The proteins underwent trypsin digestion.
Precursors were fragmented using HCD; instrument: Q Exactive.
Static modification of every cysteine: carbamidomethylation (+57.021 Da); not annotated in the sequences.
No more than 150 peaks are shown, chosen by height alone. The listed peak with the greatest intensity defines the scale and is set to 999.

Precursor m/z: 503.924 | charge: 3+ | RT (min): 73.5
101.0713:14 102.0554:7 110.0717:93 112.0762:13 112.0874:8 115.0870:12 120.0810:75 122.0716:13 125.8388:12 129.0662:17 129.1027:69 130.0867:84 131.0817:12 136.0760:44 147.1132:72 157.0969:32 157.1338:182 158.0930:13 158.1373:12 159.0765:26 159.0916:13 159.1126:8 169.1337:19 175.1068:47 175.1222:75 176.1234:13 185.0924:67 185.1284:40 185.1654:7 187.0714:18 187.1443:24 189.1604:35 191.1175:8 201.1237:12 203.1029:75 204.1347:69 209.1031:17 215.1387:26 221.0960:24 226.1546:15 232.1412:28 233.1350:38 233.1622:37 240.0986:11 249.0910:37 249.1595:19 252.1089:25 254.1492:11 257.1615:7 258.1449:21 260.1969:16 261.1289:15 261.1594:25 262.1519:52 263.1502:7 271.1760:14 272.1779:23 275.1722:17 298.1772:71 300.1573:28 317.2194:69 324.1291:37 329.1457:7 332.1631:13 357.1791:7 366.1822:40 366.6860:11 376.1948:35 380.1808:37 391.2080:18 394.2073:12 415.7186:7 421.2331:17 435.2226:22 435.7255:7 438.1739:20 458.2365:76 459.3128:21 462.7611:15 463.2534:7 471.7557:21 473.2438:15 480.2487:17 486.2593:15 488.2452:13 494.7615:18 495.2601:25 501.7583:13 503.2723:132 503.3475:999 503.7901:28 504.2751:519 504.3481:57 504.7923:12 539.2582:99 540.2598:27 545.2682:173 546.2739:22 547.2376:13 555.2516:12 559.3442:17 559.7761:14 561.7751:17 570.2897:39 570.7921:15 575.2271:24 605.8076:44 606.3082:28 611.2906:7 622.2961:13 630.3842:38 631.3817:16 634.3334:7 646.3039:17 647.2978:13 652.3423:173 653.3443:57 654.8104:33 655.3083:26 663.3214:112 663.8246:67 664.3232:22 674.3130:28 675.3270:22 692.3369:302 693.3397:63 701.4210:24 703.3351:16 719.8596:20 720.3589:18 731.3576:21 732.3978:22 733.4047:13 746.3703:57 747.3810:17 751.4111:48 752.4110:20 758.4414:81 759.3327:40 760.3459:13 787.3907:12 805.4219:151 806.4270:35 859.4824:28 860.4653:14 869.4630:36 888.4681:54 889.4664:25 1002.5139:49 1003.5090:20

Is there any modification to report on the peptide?
Modifications to report: none.

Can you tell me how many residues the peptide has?
It contains 13 residues.

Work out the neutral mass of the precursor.
Neutral mass: 1508.750 Da; formula: (m/z − 1.00728) × 3.

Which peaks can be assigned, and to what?
y3: 376.19
y4: 539.26
y5: 652.34
y6: 751.41
y7: 888.47
y8: 1002.51
y8^2: 501.76
y9^2: 570.29
y10^2: 605.81
y11^2: 663.32
y12^2: 719.86
y12^3: 480.25
b2: 185.13
b3: 300.16
b6: 622.30
b7^2: 380.18
b9^2: 486.26
y1-17: 158.09
y4-18^2: 261.13
y5-18: 634.33
y9-17^2: 561.78
y11-17^2: 654.81
a2: 157.13
DAH internal: 324.13
DAHN internal: 438.17
VLYS internal: 463.25
immonium H: 110.07
immonium R-17: 112.09
immonium Y: 136.08
a2 M+1: 158.14
y4 M+1: 540.26
y9^2 M+1: 570.79
y10^2 M+1: 606.31
y5 M+1: 653.34
y11-17^2 M+1: 655.31
y11^2 M+1: 663.82
y11^2 M+2: 664.32
y12^2 M+1: 720.36
y6 M+1: 752.41
y7 M+1: 889.47
y8 M+1: 1003.51

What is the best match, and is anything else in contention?
ALDAHNHVLYSNR 0.99